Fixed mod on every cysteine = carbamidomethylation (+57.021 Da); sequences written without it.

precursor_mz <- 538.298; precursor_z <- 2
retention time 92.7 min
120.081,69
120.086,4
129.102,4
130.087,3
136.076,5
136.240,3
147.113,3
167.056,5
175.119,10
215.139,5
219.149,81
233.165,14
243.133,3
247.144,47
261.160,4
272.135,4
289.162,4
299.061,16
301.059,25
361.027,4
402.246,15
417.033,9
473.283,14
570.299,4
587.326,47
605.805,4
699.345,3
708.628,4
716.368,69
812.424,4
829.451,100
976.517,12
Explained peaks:
y1: 175.12
y2: 289.16
y3: 402.25
y4: 473.28
y5: 587.33
y6: 716.37
y7: 829.45
y8: 976.52
b2: 247.14
y2-NH3: 272.14
y5-NH3: 570.30
y6-NH3: 699.35
y7-NH3: 812.42
a2: 219.15
int(LE-CO): 215.14
int(FL-CO): 233.17
int(LE): 243.13
int(FL): 261.16
immonium F: 120.08
Proposed peptide: VFLENALNR 99%
PTMs: none
Molecular formula: C48H78N14O14
Calculated mass: 1074.5822 Da
Intensity explained: 85%
Residues the ladder does not order: none

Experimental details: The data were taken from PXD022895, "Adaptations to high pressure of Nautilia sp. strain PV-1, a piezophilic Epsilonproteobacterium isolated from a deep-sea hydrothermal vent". Sample: Nautilia sp. PV-1. Protein cleavage by trypsin. Measurements were performed with Q Exactive HF as the instrument.